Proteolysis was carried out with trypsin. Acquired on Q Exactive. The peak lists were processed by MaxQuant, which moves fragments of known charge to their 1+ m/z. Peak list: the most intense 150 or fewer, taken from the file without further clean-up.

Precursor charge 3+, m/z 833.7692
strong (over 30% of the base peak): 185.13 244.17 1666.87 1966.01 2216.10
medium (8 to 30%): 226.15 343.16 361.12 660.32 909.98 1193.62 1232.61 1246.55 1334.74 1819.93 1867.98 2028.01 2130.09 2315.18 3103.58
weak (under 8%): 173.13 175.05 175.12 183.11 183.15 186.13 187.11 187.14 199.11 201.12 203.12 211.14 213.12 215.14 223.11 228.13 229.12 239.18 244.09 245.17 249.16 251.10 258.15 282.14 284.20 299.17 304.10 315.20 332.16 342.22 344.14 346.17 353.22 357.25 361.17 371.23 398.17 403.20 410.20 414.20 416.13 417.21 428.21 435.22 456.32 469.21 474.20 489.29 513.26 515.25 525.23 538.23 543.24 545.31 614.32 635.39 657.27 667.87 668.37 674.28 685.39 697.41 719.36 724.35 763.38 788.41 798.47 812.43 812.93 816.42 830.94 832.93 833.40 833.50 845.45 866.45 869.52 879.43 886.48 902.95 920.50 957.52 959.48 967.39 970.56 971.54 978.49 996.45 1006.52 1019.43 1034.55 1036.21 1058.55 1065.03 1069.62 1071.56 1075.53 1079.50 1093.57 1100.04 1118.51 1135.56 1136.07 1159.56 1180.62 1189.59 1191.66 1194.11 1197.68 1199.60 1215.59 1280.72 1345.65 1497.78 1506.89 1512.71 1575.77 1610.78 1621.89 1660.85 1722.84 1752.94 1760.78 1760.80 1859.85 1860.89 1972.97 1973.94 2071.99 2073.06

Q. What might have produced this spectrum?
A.
  IAVSYFSAYYHQVTALNDVIPK | 0.99

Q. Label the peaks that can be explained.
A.
b2: 185.13
b2 13C: 186.13
y2-H2O: 226.15
y2: 244.17
y2 13C: 245.17
int. AVS: 258.15
b3: 284.20
int. ALN: 299.17
int. LND: 343.16
b4-H2O: 353.22
y3: 357.25
b4: 371.23
int. SYF: 398.17
int. ALND: 414.20
y4: 456.32
int. YFSA: 469.21
y12^2: 667.87
y6: 685.39
y7: 798.47
y14^2: 830.94
y15^2: 866.45
y16^2: 909.98
y9: 970.56
y18^2: 1065.03
y10: 1069.62
y19-NH3^2: 1100.04
y21^2: 1193.62
y11: 1197.68
y12: 1334.74
b13-NH3: 1512.71
y14: 1660.85
y17: 1966.01
y19: 2216.10
y20: 2315.18